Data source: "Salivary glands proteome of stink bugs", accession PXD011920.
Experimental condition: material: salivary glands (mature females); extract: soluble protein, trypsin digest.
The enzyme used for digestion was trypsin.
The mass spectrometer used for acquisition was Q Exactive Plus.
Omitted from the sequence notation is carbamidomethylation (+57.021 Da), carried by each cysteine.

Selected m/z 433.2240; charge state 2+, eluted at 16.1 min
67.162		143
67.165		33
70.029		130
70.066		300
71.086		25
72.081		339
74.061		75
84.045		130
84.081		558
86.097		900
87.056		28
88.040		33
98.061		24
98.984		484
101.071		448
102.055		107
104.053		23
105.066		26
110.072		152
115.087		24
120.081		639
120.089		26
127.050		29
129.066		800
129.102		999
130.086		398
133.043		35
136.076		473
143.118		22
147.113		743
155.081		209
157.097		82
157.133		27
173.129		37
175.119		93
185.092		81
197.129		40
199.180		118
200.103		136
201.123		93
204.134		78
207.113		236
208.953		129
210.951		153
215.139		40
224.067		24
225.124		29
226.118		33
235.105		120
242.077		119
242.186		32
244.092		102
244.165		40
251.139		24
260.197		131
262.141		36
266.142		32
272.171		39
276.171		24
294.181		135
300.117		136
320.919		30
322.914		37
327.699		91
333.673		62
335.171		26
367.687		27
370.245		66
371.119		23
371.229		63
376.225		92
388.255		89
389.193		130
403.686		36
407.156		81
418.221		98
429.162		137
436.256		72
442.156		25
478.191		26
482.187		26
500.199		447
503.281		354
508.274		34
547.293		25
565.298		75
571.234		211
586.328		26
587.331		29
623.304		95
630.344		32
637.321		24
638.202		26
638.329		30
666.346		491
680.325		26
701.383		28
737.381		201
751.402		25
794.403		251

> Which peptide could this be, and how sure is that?
AGAYDQLK [secure, 99%]

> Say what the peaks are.
* 147.113 = y1
* 260.197 = y2
* 388.255 = y3
* 503.281 = y4
* 666.346 = y5
* 333.673 = y5 2+
* 737.381 = y6
* 794.403 = y7
* 129.066 = b2
* 200.103 = b3
* 478.191 = b5
* 129.102 = y1-H2O
* 130.086 = y1-NH3
* 242.186 = y2-H2O
* 370.245 = y3-H2O
* 371.229 = y3-NH3
* 389.193 = y7-NH3 2+
* 101.071 = a2
* 407.156 = int YDQ
* 84.045 = Q-NH3 immonium
* 84.081 = K-NH3 immonium
* 86.097 = L/I immonium
* 88.040 = D immonium
* 136.076 = Y immonium

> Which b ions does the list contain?
b2, b3 and b5.